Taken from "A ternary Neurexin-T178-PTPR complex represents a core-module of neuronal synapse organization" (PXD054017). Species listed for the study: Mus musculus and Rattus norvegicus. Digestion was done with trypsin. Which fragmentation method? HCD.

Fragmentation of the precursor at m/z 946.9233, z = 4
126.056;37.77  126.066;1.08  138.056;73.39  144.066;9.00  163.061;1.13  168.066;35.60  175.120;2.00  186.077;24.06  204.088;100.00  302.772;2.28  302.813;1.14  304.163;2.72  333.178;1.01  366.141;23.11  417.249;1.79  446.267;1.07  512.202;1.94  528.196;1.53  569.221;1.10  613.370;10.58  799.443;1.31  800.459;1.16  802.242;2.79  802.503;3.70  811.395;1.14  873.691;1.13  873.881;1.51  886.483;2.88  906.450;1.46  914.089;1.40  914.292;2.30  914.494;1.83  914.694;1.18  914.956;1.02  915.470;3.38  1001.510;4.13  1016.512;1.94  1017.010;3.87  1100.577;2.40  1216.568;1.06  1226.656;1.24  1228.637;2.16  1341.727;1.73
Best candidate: unidentified
Precursor neutral mass: 3783.664 Da